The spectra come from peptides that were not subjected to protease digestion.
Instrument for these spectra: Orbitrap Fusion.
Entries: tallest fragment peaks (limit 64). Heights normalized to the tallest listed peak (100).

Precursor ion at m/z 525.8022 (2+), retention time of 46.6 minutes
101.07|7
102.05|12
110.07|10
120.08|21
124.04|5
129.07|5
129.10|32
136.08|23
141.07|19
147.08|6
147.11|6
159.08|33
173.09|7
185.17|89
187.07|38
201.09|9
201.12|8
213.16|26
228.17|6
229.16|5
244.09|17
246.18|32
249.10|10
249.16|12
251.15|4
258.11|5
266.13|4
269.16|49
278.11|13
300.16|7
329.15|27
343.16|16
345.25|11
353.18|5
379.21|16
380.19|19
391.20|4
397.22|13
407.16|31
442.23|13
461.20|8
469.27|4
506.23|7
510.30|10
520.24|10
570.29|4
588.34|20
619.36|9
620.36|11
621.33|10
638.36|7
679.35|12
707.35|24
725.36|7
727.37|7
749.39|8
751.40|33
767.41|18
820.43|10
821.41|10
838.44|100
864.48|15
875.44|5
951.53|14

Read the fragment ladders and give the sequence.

The 2+ precursor ion, m/z 525.8022, has neutral mass 1049.590 Da.

y ladder, starting at 19.018 for water plus a proton, read from the C-terminus:
y2 269.16: +250.14 = possibly H + L/I (order not shown)
y3 397.22: +128.06 = Q
y4 510.30: +113.08 = L/I
y5 638.36: +128.06 = Q
y6 767.41: +129.05 = E
y7 838.44: +71.03 = A
y8 951.53: +113.09 = L/I
Gap between the last y ion and the whole peptide (MH+): 99.07 = V

So far the sequence reads VLAEQLQ<gap 250.14>, with masses in place of the unread parts. Each L may be isoleucine.

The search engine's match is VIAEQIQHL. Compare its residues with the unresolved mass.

Gap 250.14 -> HL (250.143)
Total: 1049.587 Da calculated, 1049.590 Da from the precursor.

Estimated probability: 0.99
Fragment assignments:
101.07,Q immonium
102.05,E immonium
110.07,H immonium
185.17,a(2)+
213.16,b(2)+
251.15,y(2)-H2O+
269.16,y(2)+
329.15,int AEQ
379.21,y(3)-H2O+
380.19,y(3)-NH3+
397.22,y(3)+
442.23,int IAEQ
510.30,y(4)+
621.33,y(5)-NH3+
638.36,y(5)+
749.39,y(6)-H2O+
767.41,y(6)+
820.43,y(7)-H2O+
821.41,y(7)-NH3+
838.44,y(7)+
951.53,y(8)+